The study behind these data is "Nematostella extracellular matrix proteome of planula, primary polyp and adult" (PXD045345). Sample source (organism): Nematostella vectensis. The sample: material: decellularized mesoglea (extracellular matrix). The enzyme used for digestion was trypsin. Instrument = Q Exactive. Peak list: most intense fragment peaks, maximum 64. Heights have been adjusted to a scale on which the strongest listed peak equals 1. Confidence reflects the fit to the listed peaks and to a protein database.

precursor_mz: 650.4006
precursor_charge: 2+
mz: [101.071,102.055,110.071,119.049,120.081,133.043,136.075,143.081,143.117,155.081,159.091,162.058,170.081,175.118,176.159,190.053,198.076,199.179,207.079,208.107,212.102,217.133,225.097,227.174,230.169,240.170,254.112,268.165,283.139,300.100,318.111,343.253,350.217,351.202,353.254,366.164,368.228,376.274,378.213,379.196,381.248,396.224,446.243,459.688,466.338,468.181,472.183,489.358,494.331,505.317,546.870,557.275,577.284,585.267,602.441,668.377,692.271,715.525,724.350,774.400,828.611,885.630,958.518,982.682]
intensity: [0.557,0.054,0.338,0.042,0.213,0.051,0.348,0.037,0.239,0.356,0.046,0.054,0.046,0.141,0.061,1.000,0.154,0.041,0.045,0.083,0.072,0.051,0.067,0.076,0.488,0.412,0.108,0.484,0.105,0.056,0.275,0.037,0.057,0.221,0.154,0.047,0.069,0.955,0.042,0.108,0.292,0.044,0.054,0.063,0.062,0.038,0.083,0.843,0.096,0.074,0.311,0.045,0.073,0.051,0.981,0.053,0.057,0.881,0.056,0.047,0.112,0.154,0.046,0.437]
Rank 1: [Acetyl]-M[Oxidation]QPGIILLK[TMT6plex] (confidence 99%)
PTMs: acetylation on the N-terminus, oxidation on M1 and a TMT 6/10/11-plex tag on K9; Chemical formula: C57[13C]4H107N12[15N]O15S; Share of listed intensity explained: 67%; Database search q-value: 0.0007; From protein: T-complex protein 1 subunit eta (NEMVEDRAFT_v1g238513, A7RIF0); Position in protein: 1-9
Identified fragments: 376.27 y1, 489.36 y2, 602.44 y3, 715.53 y4, 828.61 y5, 885.63 y6, 982.68 y7, 190.05 b1, 318.11 b2, 472.18 b4, 585.27 b5, 254.11 b2-CH4SO, 300.10 b2-H2O, 162.06 a1, 557.28 a5, 155.08 PG internal, 199.18 II-CO internal, 227.17 II internal, 268.17 PGI internal, 283.14 QPG internal, 381.25 PGII internal, 396.22 QPGI internal, 494.33 PGIIL internal, 101.07 imm(Q), 230.17 cleaved tag